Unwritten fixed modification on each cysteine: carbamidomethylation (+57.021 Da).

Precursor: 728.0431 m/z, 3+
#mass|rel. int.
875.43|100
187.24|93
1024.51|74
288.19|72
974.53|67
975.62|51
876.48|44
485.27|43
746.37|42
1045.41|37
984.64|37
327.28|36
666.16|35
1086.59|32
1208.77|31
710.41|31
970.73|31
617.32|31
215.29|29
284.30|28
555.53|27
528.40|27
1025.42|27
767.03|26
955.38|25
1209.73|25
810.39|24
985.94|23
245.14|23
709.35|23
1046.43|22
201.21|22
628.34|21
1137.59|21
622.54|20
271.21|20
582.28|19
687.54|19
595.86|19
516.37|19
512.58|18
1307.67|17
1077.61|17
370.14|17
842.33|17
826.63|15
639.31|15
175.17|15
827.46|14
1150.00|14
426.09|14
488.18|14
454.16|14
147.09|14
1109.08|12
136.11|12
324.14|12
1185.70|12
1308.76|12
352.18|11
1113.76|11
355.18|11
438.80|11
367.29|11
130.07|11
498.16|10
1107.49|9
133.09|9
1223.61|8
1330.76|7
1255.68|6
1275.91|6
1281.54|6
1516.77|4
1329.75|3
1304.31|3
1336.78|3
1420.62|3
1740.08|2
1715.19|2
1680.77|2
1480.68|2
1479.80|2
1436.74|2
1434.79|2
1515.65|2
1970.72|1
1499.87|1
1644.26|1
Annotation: 175.17 y1+, 288.19 y2+, 516.37 y4+, 617.32 y5+, 746.37 y6+, 875.43 y7+, 974.53 y8+, 1045.41 y9+, 1329.75 y12+, 984.64 y17++, 1024.51 b9+, 512.58 b9++, 1137.59 b10+, 1208.77 b11+, 1307.67 b12+, 1436.74 b13+, 271.21 y2-NH3+, 1255.68 y11-NH3+, 595.86 b11-H2O++, 187.24 a2+, 639.31 a6+, 876.48 y7+ 13C, 975.62 y8+ 13C, 1025.42 b9+ 13C, 1046.43 y9+ 13C, 1209.73 b11+ 13C, 1308.76 b12+ 13C
Best match: TIEVSHWGNIAVEETIDLR, confident
PTMs: none
Calculated monoisotopic mass: 2181.1066 Da
Precursor error: +0.4 ppm
Intensity explained: 50%
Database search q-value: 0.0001
Protein match: Dolichyl-diphosphooligosaccharide--protein glycosyltransferase subunit 1 (rpn1, Q8AYB9)
Location: 224-242
Protein's organism: Danio rerio
Observed mass: 2181.107 Da
Residues the ladder does not order: T1-I2, E3-W7, G8-N9, I16-D17

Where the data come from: This sample is of Danio rerio origin. Sample details: material: extracellular vesicles. Enzyme: trypsin. Precursors were fragmented using HCD; instrument: LTQ Orbitrap. MS2 resolution: low (0.5 m/z tolerance).